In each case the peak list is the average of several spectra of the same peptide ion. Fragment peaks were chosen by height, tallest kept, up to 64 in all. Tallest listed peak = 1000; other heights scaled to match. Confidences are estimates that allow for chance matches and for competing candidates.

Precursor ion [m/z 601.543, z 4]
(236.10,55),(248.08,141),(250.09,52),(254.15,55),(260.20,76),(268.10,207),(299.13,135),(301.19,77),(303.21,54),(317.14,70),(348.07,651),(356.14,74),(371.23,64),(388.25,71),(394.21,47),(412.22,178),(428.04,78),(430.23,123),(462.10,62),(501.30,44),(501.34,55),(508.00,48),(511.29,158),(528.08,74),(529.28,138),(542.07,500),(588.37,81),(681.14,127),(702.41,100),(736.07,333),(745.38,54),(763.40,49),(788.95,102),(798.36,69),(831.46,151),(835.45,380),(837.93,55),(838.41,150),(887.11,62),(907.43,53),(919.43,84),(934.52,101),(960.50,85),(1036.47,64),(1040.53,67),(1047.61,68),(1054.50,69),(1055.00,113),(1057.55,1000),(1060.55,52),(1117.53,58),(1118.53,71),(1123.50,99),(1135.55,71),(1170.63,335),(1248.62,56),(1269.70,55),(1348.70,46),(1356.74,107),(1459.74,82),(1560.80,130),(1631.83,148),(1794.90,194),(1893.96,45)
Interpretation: TGGTLVYAT(ph)CSVLPEENSLQIK, probability 80%; TGGTLVYATCS(ph)VLPEENSLQIK, probability 15%
The fragments leave the site open.
Source protein: Ribosomal RNA small subunit methyltransferase B (rsmB, P36929)
Marked peaks, assuming the first:
(236.10,55) "?",(248.08,141) "?",(250.09,52) "?",(254.15,55) "?",(260.20,76) "y2+",(268.10,207) "?",(299.13,135) "b4-H2O+",(301.19,77) "?",(303.21,54) "?",(317.14,70) "b4+",(348.07,651) "?",(356.14,74) "int(PEE)",(371.23,64) "y3-NH3+",(388.25,71) "y3+",(394.21,47) "?",(412.22,178) "b5-H2O+",(428.04,78) "?",(430.23,123) "b5+",(462.10,62) "?",(501.30,44) "?",(501.34,55) "y4+",(508.00,48) "?",(511.29,158) "b6-H2O+",(528.08,74) "?",(529.28,138) "?",(542.07,500) "?",(588.37,81) "y5+",(681.14,127) "?",(702.41,100) "y6+",(736.07,333) "?",(745.38,54) "b8-H2O+",(763.40,49) "b8+",(788.95,102) "?",(798.36,69) "?",(831.46,151) "y7+",(835.45,380) "?",(837.93,55) "?",(838.41,150) "?",(887.11,62) "?",(907.43,53) "?",(919.43,84) "?",(934.52,101) "?",(960.50,85) "y8+",(1036.47,64) "b11-H3PO4+",(1040.53,67) "y9-NH3+",(1047.61,68) "?",(1054.50,69) "?",(1055.00,113) "?",(1057.55,1000) "y9+",(1060.55,52) "?",(1117.53,58) "?",(1118.53,71) "?",(1123.50,99) "?",(1135.55,71) "b12-H3PO4+",(1170.63,335) "y10+",(1248.62,56) "b13-H3PO4+",(1269.70,55) "y11+",(1348.70,46) "?",(1356.74,107) "y12+",(1459.74,82) "y13+",(1560.80,130) "?",(1631.83,148) "?",(1794.90,194) "?",(1893.96,45) "?"

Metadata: The sample analysed here came from Escherichia coli. Dissociation method: HCD.